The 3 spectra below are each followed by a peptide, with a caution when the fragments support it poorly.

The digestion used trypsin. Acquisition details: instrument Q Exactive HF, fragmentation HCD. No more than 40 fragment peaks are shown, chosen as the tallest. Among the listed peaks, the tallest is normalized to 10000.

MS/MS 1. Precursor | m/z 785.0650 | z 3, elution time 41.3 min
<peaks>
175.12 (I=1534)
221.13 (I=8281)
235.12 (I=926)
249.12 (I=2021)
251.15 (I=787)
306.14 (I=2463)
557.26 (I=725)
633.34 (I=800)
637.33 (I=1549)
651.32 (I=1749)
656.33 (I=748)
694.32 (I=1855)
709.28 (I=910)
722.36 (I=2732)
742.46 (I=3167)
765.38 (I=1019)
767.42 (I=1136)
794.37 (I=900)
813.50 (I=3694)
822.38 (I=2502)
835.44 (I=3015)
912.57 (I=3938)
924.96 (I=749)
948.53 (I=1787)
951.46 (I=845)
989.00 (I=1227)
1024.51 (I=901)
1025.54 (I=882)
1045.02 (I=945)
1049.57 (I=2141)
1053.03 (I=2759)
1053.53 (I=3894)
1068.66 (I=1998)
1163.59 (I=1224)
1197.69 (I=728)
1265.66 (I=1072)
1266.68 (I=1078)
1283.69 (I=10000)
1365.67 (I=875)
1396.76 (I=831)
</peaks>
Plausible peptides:
#1 AFGASAEADHLPHTLLAGNAFSR (strong)
Precursor mass error: +5.1 ppm
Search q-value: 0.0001
Marked peaks:
y1	175.12
internal AFS	306.14
y12-H2O^2+	633.34
y6	651.32
y7	722.36
y14^2+	767.42
y8	835.44
y17^2+	924.96
y9	948.53
y10	1049.57
y12	1283.69
y13	1396.76

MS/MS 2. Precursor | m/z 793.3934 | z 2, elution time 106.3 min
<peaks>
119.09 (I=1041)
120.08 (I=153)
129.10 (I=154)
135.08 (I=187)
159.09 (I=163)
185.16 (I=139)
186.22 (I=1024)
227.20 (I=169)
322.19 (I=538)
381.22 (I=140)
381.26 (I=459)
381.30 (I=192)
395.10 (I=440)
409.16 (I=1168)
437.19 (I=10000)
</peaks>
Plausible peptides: not identified

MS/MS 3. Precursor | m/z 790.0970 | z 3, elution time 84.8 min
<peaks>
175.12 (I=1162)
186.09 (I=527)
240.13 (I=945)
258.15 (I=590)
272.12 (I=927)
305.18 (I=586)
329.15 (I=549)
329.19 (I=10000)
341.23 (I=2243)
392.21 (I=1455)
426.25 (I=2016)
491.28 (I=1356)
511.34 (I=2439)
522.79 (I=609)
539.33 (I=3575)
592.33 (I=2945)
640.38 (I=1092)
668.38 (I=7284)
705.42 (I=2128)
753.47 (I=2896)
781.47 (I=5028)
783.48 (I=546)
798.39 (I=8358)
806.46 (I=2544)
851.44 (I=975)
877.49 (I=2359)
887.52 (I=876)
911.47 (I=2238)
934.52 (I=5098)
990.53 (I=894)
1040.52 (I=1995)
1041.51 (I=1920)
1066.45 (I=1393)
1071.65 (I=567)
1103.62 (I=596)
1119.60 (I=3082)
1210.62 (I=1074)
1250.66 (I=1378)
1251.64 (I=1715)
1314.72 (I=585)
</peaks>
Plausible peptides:
#1 GIGDVLIAWENEALLAEKELGK (weak)
Marked peaks:
y11-NH3^2+	592.33
y8	887.52
y10	1071.65
y12	1314.72